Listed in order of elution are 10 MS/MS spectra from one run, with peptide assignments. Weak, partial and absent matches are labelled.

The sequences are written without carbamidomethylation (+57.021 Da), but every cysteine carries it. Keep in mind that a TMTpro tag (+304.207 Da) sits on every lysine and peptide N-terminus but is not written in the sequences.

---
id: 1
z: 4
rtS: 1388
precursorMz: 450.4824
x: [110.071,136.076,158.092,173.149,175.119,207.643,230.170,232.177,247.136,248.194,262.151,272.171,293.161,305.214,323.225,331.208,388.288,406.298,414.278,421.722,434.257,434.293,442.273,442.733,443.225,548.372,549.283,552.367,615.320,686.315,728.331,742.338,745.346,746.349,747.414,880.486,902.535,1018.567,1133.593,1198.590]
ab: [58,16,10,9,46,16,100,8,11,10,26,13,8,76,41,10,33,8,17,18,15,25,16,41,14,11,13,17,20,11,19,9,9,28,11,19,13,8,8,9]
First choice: no reliable match
Precursor neutral mass: 1797.900 Da

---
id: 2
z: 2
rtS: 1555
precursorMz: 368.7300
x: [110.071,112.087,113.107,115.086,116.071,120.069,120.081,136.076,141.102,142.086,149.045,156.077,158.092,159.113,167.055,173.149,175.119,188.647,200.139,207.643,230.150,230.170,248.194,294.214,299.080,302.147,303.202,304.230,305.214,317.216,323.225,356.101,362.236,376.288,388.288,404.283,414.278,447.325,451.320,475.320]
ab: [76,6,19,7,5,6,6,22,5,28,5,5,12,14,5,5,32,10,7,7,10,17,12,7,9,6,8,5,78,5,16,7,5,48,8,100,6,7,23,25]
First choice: no confident match
Precursor neutral mass: 735.445 Da

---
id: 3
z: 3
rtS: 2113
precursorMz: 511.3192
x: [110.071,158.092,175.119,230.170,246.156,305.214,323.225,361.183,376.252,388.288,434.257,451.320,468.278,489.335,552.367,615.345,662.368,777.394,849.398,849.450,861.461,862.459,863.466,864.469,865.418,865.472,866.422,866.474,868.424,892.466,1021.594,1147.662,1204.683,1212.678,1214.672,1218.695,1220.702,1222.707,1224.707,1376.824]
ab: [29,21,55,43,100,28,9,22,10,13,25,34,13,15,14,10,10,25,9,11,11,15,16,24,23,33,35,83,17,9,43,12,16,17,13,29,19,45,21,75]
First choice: not identified
Precursor neutral mass: 1530.936 Da

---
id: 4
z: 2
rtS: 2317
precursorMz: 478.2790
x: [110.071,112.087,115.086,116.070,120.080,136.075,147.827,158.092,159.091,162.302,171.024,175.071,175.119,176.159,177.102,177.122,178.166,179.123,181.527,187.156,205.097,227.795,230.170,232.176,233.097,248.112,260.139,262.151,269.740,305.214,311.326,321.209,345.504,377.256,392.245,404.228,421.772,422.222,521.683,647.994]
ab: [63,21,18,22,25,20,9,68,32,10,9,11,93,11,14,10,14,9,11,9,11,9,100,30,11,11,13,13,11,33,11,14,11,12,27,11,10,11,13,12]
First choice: none found
Precursor neutral mass: 954.543 Da

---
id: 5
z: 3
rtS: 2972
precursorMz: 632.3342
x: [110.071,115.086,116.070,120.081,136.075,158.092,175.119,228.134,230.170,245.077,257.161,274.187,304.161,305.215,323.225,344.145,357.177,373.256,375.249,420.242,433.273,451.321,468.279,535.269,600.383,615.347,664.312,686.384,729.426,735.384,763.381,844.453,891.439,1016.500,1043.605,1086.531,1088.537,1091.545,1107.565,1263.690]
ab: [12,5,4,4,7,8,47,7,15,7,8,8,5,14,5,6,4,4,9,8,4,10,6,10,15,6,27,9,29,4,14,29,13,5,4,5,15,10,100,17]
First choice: DAEETPEPAEAK, probability 25%
Precursor neutral mass: 1893.981 Da
Fragment annotation: 305.215 whole tag | 451.321 y1 | 420.242 b1

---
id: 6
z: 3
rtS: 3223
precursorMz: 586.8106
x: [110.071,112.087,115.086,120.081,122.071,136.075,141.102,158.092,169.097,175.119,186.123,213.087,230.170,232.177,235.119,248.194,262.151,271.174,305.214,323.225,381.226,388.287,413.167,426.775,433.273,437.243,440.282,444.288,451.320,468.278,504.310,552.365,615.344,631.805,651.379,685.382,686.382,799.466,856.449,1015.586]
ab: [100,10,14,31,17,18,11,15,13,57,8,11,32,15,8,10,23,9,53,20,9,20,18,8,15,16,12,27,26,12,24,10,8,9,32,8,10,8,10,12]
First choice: unassigned
Precursor neutral mass: 1757.410 Da

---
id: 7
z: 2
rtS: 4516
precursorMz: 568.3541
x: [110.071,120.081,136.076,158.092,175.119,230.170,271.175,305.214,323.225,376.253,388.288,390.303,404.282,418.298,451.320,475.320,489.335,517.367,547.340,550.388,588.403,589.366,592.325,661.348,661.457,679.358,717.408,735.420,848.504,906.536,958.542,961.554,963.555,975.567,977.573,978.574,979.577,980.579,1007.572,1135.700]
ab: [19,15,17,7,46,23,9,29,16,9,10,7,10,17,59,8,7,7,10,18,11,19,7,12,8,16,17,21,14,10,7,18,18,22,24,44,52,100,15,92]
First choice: LESTLLR, probability 70%; or LESTLIR, probability 10%
These differ only by I and L, which have the same mass.
Precursor neutral mass: 1134.694 Da
Fragment annotation (best match): 1135.700 precursor | 175.119 y1 | 305.214 whole tag | 735.420 b4 | 589.366 y5 | 418.298 b1 | 717.408 b4-H2O | 848.504 b5 | 547.340 b2 | 271.175 y2-NH3 | 158.092 y1-NH3 | 390.303 a1

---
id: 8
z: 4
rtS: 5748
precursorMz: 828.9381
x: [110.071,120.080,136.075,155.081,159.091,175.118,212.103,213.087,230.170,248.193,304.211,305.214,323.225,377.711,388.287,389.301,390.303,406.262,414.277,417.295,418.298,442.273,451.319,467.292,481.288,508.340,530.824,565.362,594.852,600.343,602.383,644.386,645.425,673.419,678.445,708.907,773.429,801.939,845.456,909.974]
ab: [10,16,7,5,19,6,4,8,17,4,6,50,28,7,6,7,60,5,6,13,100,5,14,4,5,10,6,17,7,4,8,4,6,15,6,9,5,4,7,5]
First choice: unassigned
Precursor neutral mass: 3311.723 Da

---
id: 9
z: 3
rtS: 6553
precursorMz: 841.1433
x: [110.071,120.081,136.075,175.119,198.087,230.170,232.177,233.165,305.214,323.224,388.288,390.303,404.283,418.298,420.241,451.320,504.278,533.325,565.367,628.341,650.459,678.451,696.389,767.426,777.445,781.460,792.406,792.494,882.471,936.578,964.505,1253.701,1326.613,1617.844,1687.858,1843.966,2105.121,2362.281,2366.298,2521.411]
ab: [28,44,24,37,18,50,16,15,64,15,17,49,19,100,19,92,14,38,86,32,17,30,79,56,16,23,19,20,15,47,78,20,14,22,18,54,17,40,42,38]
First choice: none found
Precursor neutral mass: 2520.408 Da

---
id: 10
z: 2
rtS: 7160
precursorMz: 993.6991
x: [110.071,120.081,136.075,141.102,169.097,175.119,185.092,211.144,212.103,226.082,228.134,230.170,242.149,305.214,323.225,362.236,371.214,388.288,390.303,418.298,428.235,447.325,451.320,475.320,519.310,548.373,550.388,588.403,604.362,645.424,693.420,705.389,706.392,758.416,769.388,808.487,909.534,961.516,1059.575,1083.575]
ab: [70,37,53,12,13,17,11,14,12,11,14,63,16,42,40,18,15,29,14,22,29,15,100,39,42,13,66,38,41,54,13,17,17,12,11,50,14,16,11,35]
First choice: no peptide assigned
Precursor neutral mass: 1985.384 Da

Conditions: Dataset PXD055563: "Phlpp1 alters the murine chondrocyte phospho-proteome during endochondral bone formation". This sample is of Mus musculus origin. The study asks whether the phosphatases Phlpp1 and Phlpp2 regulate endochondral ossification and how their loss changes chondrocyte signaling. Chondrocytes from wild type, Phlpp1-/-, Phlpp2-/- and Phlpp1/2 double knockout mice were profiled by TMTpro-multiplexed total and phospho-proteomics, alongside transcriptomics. Experimental condition: material: chondrocytes; extract: total protein (unenriched); fraction: 06. Proteins were subjected to digestion with trypsin. Instrument: Orbitrap Fusion Lumos.